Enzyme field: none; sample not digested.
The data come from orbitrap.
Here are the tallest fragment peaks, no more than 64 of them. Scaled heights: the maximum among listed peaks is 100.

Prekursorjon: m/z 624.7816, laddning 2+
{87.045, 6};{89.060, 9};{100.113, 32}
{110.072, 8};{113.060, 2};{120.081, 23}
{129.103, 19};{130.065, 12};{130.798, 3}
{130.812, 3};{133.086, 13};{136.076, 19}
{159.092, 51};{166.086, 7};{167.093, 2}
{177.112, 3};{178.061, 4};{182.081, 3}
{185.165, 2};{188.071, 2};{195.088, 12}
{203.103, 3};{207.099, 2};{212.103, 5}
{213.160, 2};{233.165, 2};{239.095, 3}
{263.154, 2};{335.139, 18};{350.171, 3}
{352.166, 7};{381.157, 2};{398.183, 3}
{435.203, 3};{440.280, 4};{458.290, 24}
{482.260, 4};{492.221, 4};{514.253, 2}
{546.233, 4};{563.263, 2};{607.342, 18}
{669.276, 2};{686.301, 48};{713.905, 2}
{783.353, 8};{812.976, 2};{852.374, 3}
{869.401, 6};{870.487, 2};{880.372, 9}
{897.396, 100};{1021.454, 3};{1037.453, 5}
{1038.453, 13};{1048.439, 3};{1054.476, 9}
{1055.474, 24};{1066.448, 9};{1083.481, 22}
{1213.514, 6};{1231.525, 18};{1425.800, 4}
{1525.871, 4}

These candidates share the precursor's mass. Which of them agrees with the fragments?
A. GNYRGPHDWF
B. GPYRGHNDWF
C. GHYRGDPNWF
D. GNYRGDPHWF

Candidate C.

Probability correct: 99%
Interpreted peaks:
y1 166.086
y2 352.166
y4 563.263
y8 1054.476
b2 195.088
b4 514.253
b6 686.301
b7 783.353
b8 897.396
b9 1083.481
y4-NH3 546.233
y8-NH3 1037.453
b6-NH3 669.276
b6-NH3++ 335.139
b8-NH3 880.372
b9-NH3 1066.448
a2 167.093
a8 869.401
a9 1055.474
internal PN 212.103
internal PNW 398.183
internal YRGD 492.221
imm(H) 110.072
imm(F) 120.081
imm(Y) 136.076
imm(W) 159.092